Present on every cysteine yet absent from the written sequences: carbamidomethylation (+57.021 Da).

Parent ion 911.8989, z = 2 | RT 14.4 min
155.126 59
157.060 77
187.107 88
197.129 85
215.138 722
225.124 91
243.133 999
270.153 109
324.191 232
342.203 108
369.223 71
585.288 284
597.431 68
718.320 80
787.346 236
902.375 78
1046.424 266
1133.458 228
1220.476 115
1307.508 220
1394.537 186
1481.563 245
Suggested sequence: ELVSSSSSGSDSDSEVDK(+8.01) [99%]
Modifications: a heavy SILAC label on K18
Precursor error: -0.6 ppm
Bond coverage: 12 of 17
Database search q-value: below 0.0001
Source protein: Activated RNA polymerase II transcriptional coactivator p15 (SUB1, P53999)
Location: 6-23
Taxon: Homo sapiens
Observed mass: 1821.783 Da
Residues the ladder does not order: E1-L2, G9-S10, S12-D13, S14-E15
Explained peaks:
- y1+, 155.126
- int VS, 187.107
- a2+, 215.138
- b2-H2O+, 225.124
- b2+, 243.133
- y2+, 270.153
- b3-H2O+, 324.191
- b3+, 342.203
- y3+, 369.223
- y5+, 585.288
- y7+, 787.346
- y8+, 902.375
- y10+, 1046.424
- y11+, 1133.458
- b13-H2O+, 1220.476
- y13+, 1307.508
- y14+, 1394.537
- y15+, 1481.563

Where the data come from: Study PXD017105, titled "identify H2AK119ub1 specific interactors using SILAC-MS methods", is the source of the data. The sample comes from Homo sapiens. Recorded for this sample: strain: HEK293T; material: nuclear extract pull-down; extract: mononucleosome pull-down, in-gel digest; bait: H2AK119ub1 mononucleosome and unmodified H2A mononucleosome mixed. Peptides were produced with trypsin as the protease. Which instrument and fragmentation? Q Exactive and HCD.